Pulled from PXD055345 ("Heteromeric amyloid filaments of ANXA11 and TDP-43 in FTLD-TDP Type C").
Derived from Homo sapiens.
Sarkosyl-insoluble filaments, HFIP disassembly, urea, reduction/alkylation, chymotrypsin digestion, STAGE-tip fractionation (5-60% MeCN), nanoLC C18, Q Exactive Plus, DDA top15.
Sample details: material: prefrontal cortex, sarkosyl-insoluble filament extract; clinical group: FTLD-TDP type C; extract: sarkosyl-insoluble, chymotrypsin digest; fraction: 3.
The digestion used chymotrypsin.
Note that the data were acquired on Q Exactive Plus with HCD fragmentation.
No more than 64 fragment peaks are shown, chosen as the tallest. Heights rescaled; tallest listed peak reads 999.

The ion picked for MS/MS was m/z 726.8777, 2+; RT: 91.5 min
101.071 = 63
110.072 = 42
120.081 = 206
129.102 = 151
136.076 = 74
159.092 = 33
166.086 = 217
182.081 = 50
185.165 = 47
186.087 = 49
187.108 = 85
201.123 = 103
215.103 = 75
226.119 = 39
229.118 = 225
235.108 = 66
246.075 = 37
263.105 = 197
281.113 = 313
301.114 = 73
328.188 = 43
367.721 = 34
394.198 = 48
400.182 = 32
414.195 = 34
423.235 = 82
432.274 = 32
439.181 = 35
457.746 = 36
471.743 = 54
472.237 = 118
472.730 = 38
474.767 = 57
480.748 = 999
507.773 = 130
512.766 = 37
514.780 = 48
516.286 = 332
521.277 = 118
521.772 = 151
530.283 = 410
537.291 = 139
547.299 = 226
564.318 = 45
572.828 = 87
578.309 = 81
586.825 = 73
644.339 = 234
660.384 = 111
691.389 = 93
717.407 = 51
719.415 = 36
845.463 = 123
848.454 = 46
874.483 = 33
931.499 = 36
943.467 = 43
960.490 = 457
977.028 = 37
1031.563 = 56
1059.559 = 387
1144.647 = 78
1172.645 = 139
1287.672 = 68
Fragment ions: {"Q immonium": 101.071, "F immonium": 120.081, "y1+": 166.086, "int(GQ)": 186.087, "int(DV-CO)": 187.108, "int(DL-CO)": 201.123, "int(DV)": 215.103, "int(DL)": 229.118, "y2-H2O+": 263.105, "y2+": 281.113, "int(GQD)": 301.114, "int(DVI)": 328.188, "y3+": 394.198, "int(GQDV)": 400.182, "int(DLGQ)": 414.195, "b7++": 423.235, "b3+": 432.274, "b8-H2O++": 471.743, "b8-NH3++": 472.237, "b8++": 480.748, "b9-H2O++": 521.277, "b9-NH3++": 521.772, "b9++": 530.283, "b4+": 547.299, "b10-NH3++": 578.309, "b10++": 586.825, "b11++": 644.339, "b5+": 660.384, "b6+": 717.407, "b7+": 845.463, "b8-NH3+": 943.467, "b8+": 960.490, "a9+": 1031.563, "b9+": 1059.559, "a10+": 1144.647, "b10+": 1172.645, "b11+": 1287.672}
Peptide: RKFDLGQDVIDF, secure
Formula: C66H101N17O20; Theoretical neutral mass: 1451.7409 Da; Matched intensity: 76%; Cleavages seen: 9 of 11; Taxon: Homo sapiens; Order not fixed by the main ion series: R1-F3